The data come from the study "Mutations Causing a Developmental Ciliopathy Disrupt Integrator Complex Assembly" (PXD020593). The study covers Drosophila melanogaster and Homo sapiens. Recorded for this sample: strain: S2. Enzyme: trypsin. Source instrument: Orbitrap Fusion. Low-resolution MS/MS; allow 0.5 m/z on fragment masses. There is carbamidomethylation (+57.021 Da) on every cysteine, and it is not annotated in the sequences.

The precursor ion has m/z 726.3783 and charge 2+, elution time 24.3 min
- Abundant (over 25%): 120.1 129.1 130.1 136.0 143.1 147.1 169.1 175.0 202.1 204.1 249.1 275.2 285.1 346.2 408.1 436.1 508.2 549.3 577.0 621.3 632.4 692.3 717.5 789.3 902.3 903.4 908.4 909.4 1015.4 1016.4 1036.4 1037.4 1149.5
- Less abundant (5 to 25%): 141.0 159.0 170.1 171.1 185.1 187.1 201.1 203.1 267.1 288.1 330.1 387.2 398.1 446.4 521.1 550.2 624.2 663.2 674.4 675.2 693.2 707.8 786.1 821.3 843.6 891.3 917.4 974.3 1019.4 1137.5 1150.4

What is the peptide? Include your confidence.
NSTLQSEALGYLR [near certain]

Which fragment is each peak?
Y immonium at 136.0, y1 at 175.0, b2 at 202.1, a3 at 275.2, b3-H2O at 285.1, y2 at 288.1, b4-H2O at 398.1, y4 at 508.2, y5 at 621.3, y6 at 692.3, prec-H2O^2 at 717.5, y7 at 821.3, y8-NH3 at 891.3, y8 at 908.4, y8 isotope at 909.4, y9-NH3 at 1019.4, y9 at 1036.4, y9 isotope at 1037.4, y10 at 1149.5, y10 isotope at 1150.4

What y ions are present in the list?
y1, y2, y4, y5, y6, y7, y8, y9 and y10.